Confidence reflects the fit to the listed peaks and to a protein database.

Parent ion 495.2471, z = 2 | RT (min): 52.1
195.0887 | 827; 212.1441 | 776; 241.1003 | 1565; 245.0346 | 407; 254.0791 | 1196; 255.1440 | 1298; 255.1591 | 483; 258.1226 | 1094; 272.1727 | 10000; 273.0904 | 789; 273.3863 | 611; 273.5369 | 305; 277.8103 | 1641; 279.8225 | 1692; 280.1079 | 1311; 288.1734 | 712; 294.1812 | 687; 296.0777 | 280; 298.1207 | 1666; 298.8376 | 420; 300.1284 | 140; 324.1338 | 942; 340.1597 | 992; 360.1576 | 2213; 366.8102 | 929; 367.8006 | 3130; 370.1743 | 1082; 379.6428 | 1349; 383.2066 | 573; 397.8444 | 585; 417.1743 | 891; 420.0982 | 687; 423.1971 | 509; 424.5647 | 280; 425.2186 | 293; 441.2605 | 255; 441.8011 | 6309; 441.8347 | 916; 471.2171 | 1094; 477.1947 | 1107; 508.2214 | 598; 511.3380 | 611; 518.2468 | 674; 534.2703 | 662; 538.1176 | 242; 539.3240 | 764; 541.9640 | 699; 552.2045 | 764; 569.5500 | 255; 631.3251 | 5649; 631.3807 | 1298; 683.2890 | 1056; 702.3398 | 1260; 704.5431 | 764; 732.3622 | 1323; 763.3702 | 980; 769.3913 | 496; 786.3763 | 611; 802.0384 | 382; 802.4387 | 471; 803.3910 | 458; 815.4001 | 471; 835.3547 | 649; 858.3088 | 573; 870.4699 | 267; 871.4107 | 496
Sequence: WATPFDPR
Confidence: 0.99
Runners-up: none in contention
Chemical formula: C47H64N12O12
Theoretical neutral mass: 988.4767 Da
Bond coverage: 5 of 7
From protein: Thyroxine-binding globulin (A0A8D0DEA0)
Position in protein: 210-217
Neutral mass: 988.480 Da
Matched peaks: 255.1440 (y(2)-NH3), 258.1226 (b(2)), 272.1727 (y(2)), 360.1576 (int. PFD), 370.1743 (y(3)-NH3), 534.2703 (y(4)), 631.3251 (y(5)), 732.3622 (y(6)), 786.3763 (y(7)-NH3), 803.3910 (y(7))

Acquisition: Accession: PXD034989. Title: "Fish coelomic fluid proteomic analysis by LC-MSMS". Proteins were cut into peptides with trypsin. The instrument was timsTOF Pro.